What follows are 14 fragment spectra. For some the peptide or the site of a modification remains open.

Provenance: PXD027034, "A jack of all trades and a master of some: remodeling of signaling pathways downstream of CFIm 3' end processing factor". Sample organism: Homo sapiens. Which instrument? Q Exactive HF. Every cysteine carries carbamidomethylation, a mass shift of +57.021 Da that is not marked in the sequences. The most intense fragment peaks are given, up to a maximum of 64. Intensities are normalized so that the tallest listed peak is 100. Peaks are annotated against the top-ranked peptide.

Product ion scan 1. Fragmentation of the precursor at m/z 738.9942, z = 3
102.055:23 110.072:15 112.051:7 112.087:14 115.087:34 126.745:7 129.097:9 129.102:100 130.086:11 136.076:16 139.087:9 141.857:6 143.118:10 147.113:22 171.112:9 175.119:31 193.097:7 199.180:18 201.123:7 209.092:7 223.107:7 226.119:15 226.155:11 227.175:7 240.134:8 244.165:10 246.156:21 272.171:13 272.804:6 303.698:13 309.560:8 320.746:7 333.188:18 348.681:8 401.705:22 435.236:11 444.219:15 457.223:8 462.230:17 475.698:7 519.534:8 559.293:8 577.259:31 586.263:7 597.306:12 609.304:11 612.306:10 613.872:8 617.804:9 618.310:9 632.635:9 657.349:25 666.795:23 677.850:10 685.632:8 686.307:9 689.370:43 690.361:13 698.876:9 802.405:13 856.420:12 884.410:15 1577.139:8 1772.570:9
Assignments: -
Sequence: unassigned

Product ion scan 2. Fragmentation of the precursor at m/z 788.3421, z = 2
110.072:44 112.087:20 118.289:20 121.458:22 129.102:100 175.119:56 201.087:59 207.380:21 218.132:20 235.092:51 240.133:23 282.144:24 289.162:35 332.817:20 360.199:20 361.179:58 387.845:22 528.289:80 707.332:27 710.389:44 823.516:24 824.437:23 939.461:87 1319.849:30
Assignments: -
Sequence: unidentified

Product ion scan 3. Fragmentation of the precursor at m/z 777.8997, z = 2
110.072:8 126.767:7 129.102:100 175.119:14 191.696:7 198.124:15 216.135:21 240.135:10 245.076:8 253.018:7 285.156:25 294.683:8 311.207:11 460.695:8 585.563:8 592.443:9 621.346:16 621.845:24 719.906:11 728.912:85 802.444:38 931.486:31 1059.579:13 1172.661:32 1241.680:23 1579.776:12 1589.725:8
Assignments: -
Sequence: unidentified

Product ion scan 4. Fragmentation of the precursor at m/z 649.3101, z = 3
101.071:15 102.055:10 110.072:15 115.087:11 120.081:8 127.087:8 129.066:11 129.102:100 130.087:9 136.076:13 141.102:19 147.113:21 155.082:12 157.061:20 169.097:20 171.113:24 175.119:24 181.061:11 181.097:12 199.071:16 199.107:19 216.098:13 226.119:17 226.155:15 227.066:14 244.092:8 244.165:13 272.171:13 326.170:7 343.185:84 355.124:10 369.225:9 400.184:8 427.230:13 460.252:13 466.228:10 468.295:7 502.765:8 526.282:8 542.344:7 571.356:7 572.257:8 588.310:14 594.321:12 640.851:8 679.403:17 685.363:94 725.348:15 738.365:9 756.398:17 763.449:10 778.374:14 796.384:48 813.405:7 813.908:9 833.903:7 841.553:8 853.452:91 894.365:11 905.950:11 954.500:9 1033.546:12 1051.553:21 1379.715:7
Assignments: -
Sequence: unassigned

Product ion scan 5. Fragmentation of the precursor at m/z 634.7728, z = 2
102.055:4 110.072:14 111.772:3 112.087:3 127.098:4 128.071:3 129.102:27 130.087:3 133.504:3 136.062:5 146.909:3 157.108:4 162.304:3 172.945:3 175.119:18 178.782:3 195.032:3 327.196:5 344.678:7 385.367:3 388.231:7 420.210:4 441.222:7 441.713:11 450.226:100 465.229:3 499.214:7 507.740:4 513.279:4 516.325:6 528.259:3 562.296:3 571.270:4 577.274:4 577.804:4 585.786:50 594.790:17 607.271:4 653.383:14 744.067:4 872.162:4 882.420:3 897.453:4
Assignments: -
Sequence: unassigned

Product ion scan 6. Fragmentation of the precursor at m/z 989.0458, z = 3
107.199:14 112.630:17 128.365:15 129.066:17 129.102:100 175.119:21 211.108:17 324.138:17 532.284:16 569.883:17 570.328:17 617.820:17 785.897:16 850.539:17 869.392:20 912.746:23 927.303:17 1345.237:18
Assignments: -
Sequence: unknown

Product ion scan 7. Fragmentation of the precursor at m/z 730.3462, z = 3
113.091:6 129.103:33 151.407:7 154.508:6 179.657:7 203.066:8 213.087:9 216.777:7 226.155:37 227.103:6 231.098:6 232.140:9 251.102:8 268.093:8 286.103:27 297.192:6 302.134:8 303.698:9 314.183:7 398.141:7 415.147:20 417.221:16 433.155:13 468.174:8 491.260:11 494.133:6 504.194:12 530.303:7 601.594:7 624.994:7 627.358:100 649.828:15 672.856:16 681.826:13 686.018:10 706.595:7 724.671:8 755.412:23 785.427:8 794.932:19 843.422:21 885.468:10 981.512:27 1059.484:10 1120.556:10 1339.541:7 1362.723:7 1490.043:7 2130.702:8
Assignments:
232.140,y2 +GR
417.221,y4 +GQ
530.303,y5 +I
627.358,y6 +P
314.183,y6++
755.412,y7 +Q
981.512,y9 +PE
491.260,y9++
843.422,y15++
203.066,b2 +DS
433.155,b4 +TE
504.194,b5 +A
1362.723,y13-H3PO4
286.103,b3-H2O
415.147,b4-H2O
724.671,prec-NH3+++
213.087,int(TE-H2O)
226.155,int(PK)
227.103,int(PE)
231.098,int(TE)
297.192,int(APK)
302.134,int(TEA)
Sequence: DSTEAPKPKSS(ph)PEQPIGQGR (leaning); or DSTEAPKPKS(ph)SPEQPIGQGR (doubtful)
The site of the modification is ambiguous.

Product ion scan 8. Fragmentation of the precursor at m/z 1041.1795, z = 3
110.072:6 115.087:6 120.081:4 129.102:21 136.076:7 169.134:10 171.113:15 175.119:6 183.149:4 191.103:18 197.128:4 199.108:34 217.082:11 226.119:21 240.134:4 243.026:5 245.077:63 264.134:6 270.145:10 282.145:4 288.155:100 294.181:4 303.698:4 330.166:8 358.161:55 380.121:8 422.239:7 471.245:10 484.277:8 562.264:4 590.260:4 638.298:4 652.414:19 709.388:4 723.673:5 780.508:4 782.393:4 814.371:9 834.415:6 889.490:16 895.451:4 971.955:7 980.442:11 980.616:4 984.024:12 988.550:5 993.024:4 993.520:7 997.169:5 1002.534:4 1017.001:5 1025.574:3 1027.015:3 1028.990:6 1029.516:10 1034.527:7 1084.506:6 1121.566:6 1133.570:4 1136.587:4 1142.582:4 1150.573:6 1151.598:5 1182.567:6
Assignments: -
Sequence: unidentified

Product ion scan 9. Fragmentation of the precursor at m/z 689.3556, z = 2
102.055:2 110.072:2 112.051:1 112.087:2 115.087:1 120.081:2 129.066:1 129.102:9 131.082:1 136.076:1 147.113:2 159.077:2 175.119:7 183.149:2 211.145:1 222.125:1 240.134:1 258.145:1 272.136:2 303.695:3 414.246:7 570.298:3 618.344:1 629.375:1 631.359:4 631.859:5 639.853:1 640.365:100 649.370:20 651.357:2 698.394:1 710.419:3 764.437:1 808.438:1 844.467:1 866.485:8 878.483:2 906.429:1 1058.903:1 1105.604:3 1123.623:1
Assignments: -
Sequence: unassigned

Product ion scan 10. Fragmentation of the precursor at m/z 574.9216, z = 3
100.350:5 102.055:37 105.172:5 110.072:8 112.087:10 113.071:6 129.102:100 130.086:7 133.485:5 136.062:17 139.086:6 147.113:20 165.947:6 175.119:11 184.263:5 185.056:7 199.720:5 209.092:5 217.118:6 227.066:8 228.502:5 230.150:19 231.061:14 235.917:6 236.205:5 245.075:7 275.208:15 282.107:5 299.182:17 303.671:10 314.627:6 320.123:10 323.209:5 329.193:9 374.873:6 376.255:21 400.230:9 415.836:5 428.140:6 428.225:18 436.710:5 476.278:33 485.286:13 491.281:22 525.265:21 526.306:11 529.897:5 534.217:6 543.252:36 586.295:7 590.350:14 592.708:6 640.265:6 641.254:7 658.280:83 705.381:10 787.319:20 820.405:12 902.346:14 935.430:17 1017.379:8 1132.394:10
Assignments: -
Sequence: no confident match

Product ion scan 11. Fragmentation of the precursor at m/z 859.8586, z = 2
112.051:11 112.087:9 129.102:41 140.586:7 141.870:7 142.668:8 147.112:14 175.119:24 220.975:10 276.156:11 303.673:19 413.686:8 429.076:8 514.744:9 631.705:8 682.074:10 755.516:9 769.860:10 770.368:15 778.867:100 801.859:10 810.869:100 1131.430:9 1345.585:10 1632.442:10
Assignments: -
Sequence: no reliable match

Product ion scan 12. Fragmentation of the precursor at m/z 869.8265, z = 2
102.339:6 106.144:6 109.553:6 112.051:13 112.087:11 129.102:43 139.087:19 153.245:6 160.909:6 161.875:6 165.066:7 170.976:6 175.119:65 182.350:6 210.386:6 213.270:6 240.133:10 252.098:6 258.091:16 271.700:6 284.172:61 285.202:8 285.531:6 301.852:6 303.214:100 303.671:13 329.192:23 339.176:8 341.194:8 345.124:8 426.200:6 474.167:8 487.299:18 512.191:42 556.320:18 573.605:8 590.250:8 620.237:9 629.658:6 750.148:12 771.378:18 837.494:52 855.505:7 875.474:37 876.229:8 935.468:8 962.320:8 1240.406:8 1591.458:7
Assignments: -
Sequence: not identified

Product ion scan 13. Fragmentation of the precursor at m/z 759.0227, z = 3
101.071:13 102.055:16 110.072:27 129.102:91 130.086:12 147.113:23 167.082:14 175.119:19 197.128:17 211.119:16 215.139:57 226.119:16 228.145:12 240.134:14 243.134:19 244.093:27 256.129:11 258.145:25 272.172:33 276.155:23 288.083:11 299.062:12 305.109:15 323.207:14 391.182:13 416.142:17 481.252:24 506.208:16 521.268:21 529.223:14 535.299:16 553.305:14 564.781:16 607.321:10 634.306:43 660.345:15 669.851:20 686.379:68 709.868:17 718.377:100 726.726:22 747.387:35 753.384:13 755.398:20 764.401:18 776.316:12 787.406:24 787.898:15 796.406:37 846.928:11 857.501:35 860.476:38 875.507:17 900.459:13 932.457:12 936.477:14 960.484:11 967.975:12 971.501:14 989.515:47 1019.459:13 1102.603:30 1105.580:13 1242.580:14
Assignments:
175.119,y1 +R
521.268,y9++
564.781,y10++ +S
669.851,y12++ +PL
718.377,y13++ +P
243.134,b2 +EL
686.379,y13-CH4SO++
709.868,y13-NH3++
796.406,y15-H3PO4++
846.928,y16-H3PO4++
932.457,y18-H3PO4++
967.975,y19-H3PO4++
102.055,a1
215.139,a2
101.071,immonium Q
Sequence: ELAGNTSS(ph)PPLSPGRPSPM(ox)QR (leaning); or ELAGNTS(ph)SPPLSPGRPSPM(ox)QR (doubtful)
The site of the modification is ambiguous.

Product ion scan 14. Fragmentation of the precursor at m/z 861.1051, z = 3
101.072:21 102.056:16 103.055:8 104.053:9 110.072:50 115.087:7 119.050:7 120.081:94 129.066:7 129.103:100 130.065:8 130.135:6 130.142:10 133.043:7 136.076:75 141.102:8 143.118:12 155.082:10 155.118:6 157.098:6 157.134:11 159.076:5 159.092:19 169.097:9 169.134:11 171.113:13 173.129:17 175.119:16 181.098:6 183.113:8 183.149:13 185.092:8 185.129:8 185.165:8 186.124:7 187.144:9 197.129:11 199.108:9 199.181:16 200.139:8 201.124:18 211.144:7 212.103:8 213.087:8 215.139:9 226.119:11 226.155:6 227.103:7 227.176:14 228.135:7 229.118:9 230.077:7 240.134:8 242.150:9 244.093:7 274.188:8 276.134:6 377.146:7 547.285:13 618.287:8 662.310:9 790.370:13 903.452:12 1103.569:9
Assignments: -
Sequence: no reliable match